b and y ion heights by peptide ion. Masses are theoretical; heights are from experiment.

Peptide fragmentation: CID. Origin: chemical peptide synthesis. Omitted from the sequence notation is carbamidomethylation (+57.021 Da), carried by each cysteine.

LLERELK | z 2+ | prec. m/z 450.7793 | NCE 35
1. (147.11 : 26) = y1
2. (227.18 : 18) = b2
3. (256.66 : 6) = b4^2+
4. (260.20 : 28) = y2
5. (273.17 : 5) = y4^2+
6. (321.18 : 6) = b5^2+
7. (337.70 : 25) = y5^2+
8. (356.22 : 78) = b3
9. (389.24 : 13) = y3
10. (394.24 : 100) = y6^2+
11. (512.32 : 5) = b4
12. (545.34 : 16) = y4
13. (641.36 : 45) = b5
14. (674.38 : 28) = y5
15. (754.45 : 16) = b6
16. (787.47 : 5) = y6

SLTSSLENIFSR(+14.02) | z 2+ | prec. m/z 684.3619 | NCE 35
1. (201.12 : 2) = b2
2. (276.17 : 24) = y2
3. (302.17 : 12) = b3
4. (389.20 : 4) = b4
5. (390.21 : 1) = y6^2+
6. (423.24 : 69) = y3
7. (476.24 : 7) = b5
8. (490.26 : 6) = y8^2+
9. (533.78 : 5) = y9^2+
10. (536.32 : 19) = y4
11. (584.30 : 100) = y10^2+
12. (589.32 : 19) = b6
13. (640.85 : 7) = y11^2+
14. (650.36 : 58) = y5
15. (718.36 : 12) = b7
16. (779.40 : 97) = y6
17. (832.40 : 8) = b8
18. (892.49 : 49) = y7
19. (945.49 : 35) = b9
20. (979.52 : 35) = y8
21. (1066.55 : 37) = y9
22. (1092.56 : 20) = b10
23. (1167.60 : 21) = y10
24. (1179.59 : 10) = b11

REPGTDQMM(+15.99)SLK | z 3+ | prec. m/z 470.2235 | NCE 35
1. (147.11 : 4) = y1
2. (260.20 : 2) = y2
3. (271.14 : 2) = b5^2+
4. (286.15 : 8) = b2
5. (313.16 : 6) = y5^2+
6. (328.65 : 11) = b6^2+
7. (347.23 : 10) = y3
8. (377.19 : 13) = y6^2+
9. (383.20 : 1) = b3
10. (392.68 : 14) = b7^2+
11. (434.70 : 14) = y7^2+
12. (440.23 : 7) = b4
13. (458.20 : 100) = b8^2+
14. (485.22 : 1) = y8^2+
15. (494.26 : 22) = y4
16. (531.72 : 10) = b9^2+
17. (541.27 : 8) = b5
18. (562.26 : 2) = y10^2+
19. (575.24 : 3) = b10^2+
20. (625.30 : 28) = y5
21. (626.78 : 11) = y11^2+
22. (631.78 : 15) = b11^2+
23. (656.30 : 6) = b6
24. (753.36 : 10) = y6
25. (784.36 : 2) = b7
26. (868.39 : 1) = y7

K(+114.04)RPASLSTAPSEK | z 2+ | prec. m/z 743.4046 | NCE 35
1. (276.16 : 2) = y2
2. (363.19 : 4) = y3
3. (399.25 : 11) = b2
4. (460.24 : 67) = y4
5. (478.27 : 3) = b8^2+
6. (495.76 : 2) = y10^2+
7. (513.79 : 4) = b9^2+
8. (531.28 : 10) = y5
9. (544.29 : 2) = y11^2+
10. (567.34 : 3) = b4
11. (622.34 : 2) = y12^2+
12. (632.33 : 4) = y6
13. (654.37 : 3) = b5
14. (670.35 : 8) = b12^2+
15. (719.36 : 7) = y7
16. (767.45 : 11) = b6
17. (832.44 : 3) = y8
18. (854.48 : 6) = b7
19. (919.47 : 2) = y9
20. (955.53 : 12) = b8
21. (990.51 : 2) = y10
22. (1026.57 : 100) = b9
23. (1087.56 : 15) = y11
24. (1210.65 : 4) = b11
25. (1339.70 : 11) = b12